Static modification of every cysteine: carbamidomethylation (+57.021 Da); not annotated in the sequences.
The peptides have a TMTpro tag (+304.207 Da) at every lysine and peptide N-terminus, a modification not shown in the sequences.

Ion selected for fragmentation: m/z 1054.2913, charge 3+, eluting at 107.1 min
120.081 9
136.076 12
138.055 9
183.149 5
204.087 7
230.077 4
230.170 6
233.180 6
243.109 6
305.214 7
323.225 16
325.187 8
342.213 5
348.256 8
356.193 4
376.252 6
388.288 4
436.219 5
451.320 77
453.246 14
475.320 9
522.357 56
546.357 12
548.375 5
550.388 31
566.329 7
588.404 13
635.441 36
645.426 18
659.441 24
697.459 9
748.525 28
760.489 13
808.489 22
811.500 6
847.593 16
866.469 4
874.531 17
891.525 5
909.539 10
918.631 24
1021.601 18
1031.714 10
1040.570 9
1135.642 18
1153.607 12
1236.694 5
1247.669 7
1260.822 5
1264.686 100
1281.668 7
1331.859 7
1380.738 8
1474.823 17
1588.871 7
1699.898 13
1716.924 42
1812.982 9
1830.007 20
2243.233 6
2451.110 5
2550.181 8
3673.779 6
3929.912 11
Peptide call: AGLITNFNEPINQIATQIAVLIAK
Estimated confidence: 99%
Mods: only the fixed ones
Theoretical neutral mass: 3159.8517 Da
Matched intensity: 70%
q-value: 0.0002
Residues whose order the peaks leave open: G2-L3, P10-I11, T16-Q17
Peaks accounted for: {"451.320": "y1", "522.357": "y2", "635.441": "y3", "748.525": "y4", "847.593": "y5", "918.631": "y6", "1031.714": "y7", "1260.822": "y9", "1331.859": "y10", "376.252": "b1", "546.357": "b3", "659.441": "b4", "760.489": "b5", "874.531": "b6", "1021.601": "b7", "1135.642": "b8", "1264.686": "b9", "1474.823": "b11", "1588.871": "b12", "1716.924": "b13", "1830.007": "b14", "2243.233": "b18", "1247.669": "b9-NH3", "1699.898": "b13-NH3", "1812.982": "b14-NH3", "348.256": "a1", "1236.694": "a9", "243.109": "int(NQ)", "325.187": "int(PIN)", "356.193": "int(INQ)", "453.246": "int(PINQ)", "566.329": "int(PINQI)", "120.081": "Imm-F", "305.214": "whole tag"}

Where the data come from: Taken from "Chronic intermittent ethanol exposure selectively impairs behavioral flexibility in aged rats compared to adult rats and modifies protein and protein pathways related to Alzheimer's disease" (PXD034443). The specimen is from Rattus norvegicus. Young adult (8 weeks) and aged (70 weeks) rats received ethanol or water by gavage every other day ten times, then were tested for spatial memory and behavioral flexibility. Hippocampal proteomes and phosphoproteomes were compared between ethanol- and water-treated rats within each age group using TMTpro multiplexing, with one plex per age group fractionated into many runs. Recorded for this sample: material: hippocampus; time: aged (70 weeks old at start); tmt mix: ethanol gavage and water gavage rats; fraction: 8. Proteins were subjected to digestion with trypsin. Acquisition was done on Q Exactive HF.